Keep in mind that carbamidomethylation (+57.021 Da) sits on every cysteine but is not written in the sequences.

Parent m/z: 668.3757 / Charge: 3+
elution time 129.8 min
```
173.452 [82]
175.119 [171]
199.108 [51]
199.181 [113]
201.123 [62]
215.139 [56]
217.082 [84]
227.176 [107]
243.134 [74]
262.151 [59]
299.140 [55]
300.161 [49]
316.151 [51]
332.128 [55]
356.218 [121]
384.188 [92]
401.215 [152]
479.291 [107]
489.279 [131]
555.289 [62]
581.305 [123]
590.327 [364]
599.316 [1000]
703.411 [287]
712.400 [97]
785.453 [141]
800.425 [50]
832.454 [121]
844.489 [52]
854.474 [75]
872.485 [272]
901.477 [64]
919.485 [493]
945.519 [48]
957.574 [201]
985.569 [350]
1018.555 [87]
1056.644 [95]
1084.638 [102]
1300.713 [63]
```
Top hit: LSSLRLDSLVSELTNLSR
Confidence: almost certain, 99%
PTMs: none; Mass error: -0.3 ppm; Matched intensity: 60%; Cleavages seen: 12 of 17; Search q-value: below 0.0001; Species: Fusobacterium nucleatum; Observed mass: 2002.105 Da; Stretches of unproven order: S3-D7, N15-L16
Assignments:
919.49 y8
590.33 y5
985.57 b9
703.41 y6
872.49 b8
957.57 a9
175.12 y1
785.45 b7
489.28 y4
832.45 y7
1084.64 b10
1056.64 a10
1018.56 y9
217.08 internal SE
854.47 b8-H2O
243.13 internal EL
901.48 y8-H2O
1300.71 b12
201.12 b2
262.15 y2
215.14 internal LT
844.49 a8
316.15 internal LDS
945.52 y17++
Probable second peptide in the scan: ILELMEAVDNYIPTPER (3+), giving b2 227.18, b3 356.22, y3 401.22, y5 599.32, y6 712.40, b7 800.43

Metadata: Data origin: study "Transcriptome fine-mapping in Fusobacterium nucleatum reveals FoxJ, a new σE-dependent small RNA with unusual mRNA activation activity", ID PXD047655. Organism of origin: Fusobacterium nucleatum subsp. nucleatum ATCC 23726. Recorded for this sample: strain: ATCC 23726; material: cells; genome: NZ_CP028109.1. Proteins were proteolysed with trypsin. Instrument: Orbitrap Fusion, HCD.